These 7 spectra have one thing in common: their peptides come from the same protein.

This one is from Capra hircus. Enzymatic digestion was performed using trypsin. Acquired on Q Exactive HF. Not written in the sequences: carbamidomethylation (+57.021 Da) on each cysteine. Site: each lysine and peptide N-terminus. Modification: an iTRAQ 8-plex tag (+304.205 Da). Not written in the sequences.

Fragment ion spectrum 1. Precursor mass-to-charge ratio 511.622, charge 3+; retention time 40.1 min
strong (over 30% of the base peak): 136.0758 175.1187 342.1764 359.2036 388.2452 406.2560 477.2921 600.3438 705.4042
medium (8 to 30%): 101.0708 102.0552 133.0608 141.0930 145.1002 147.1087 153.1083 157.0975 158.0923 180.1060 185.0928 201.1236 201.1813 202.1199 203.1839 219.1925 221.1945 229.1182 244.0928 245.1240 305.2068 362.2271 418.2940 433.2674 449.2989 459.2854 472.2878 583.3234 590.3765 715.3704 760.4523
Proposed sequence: TALDLDQIPSR
ID confidence: near certain
Assignments:
175.1187	y1
359.2036	y3
180.1060	y3++
472.2878	y4
600.3438	y5
715.3704	y6
406.2560	b1
477.2921	b2
590.3765	b3
705.4042	b4
158.0923	y1-NH3
245.1240	y2-NH3
342.1764	y3-NH3
583.3234	y5-NH3
459.2854	b2-H2O
449.2989	a2
157.0975	int(PS-CO)
185.0928	int(PS)
201.1236	int(LD-CO)
229.1182	int(LD)
244.0928	int(DQ)
101.0708	immonium Q

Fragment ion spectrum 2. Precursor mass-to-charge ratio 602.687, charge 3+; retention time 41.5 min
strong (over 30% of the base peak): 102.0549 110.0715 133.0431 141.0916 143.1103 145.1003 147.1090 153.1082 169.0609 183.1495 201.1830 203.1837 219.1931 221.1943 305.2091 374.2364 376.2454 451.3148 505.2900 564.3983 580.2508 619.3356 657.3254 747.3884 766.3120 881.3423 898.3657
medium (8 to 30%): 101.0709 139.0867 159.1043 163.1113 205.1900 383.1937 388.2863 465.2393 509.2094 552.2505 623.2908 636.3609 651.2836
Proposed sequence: AENQPIGDILK
ID confidence: near certain
Assignments:
451.3148	y1
564.3983	y2
376.2454	b1
505.2900	b2
619.3356	b3
747.3884	b4
101.0709	immonium Q
102.0549	immonium E
305.2091	intact tag

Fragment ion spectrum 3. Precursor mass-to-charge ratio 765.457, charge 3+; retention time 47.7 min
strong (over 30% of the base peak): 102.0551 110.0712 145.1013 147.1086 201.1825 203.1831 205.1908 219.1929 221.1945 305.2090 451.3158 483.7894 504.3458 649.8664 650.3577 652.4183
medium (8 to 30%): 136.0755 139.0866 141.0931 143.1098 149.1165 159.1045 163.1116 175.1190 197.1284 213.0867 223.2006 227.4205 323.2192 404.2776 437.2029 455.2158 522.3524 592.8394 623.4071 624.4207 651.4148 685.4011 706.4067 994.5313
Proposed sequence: NKDAFNIFLTAK
ID confidence: near certain
Assignments:
451.3158	y1
522.3524	y2
483.7894	b3++
592.8394	b5++
649.8664	b6++
706.4067	b7++
504.3458	y2-H2O
305.2090	intact tag

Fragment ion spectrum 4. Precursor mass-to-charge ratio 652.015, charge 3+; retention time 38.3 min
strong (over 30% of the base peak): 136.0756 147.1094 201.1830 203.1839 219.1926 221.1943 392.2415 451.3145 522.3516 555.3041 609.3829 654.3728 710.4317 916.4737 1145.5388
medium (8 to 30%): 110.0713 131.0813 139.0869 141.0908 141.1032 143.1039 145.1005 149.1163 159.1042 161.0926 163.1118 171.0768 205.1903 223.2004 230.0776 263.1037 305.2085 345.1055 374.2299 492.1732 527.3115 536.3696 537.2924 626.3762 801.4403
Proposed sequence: SYVFDNDVTSAK
ID confidence: near certain
Assignments:
451.3145	y1
522.3516	y2
609.3829	y3
710.4317	y4
392.2415	b1
555.3041	b2
654.3728	b3
801.4403	b4
916.4737	b5
1145.5388	b7
537.2924	b2-H2O
527.3115	a2
626.3762	a3
230.0776	int(DN)
492.1732	int(FDND)
136.0756	immonium Y
305.2085	intact tag

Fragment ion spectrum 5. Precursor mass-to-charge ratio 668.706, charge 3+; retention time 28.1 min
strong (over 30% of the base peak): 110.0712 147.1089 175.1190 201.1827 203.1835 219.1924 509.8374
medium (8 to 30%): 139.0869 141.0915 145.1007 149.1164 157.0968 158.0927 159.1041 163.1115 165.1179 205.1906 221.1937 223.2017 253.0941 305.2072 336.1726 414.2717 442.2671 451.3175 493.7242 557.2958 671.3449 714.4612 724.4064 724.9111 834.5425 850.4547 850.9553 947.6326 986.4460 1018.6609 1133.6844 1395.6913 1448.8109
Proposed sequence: HDNAEDALNLKR
ID confidence: near certain
Assignments:
175.1190	y1
834.5425	y4
947.6326	y5
1018.6609	y6
509.8374	y6++
1133.6844	y7
724.4064	y10++
442.2671	b1
557.2958	b2
671.3449	b3
336.1726	b3++
986.4460	b6
493.7242	b6++
158.0927	y1-NH3
414.2717	a1
110.0712	immonium H
724.9111	y10++ isotope

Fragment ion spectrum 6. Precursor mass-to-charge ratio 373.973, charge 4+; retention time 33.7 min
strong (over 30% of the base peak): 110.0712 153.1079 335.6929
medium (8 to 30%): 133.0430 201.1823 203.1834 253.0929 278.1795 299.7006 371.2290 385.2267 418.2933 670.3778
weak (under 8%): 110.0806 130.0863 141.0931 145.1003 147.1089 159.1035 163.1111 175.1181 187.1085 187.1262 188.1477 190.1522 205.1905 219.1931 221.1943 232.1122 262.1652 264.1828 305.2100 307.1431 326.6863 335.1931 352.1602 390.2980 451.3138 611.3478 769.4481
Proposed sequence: IHDVLCK
ID confidence: near certain
Assignments:
451.3138	y1
611.3478	y2
418.2933	b1
278.1795	b2++
670.3778	b3
335.6929	b3++
769.4481	b4
385.2267	b4++
326.6863	b3-H2O++
390.2980	a1
253.0929	int(HD)
352.1602	int(HDV)
110.0712	immonium H
133.0430	immonium C(cam)
305.2100	intact tag

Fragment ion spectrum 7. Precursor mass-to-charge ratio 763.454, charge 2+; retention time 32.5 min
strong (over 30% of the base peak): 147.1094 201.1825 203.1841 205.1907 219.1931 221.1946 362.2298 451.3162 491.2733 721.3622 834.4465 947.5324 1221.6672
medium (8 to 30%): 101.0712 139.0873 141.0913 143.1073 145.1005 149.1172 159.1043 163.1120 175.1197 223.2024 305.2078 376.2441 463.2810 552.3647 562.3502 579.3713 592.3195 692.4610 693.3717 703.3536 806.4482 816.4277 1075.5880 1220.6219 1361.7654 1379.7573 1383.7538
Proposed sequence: GETELIQK
ID confidence: near certain
Assignments:
451.3162	y1
579.3713	y2
692.4610	y3
362.2298	b1
491.2733	b2
592.3195	b3
721.3622	b4
834.4465	b5
947.5324	b6
1075.5880	b7
562.3502	y2-NH3
703.3536	b4-H2O
816.4277	b5-H2O
463.2810	a2
693.3717	a4
806.4482	a5
101.0712	immonium Q

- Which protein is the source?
  Leucine-rich PPR motif-containing protein, mitochondrial (LRPPRC, A0A452FEX5).

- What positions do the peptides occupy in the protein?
  AENQPIGDILK (671-681), HDNAEDALNLKR (722-733), IHDVLCK (856-862), GETELIQK (867-874), NKDAFNIFLTAK (1045-1056), TALDLDQIPSR (1126-1136), SYVFDNDVTSAK (1324-1335).

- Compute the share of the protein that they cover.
  73 of the 1391 residues, or 5%.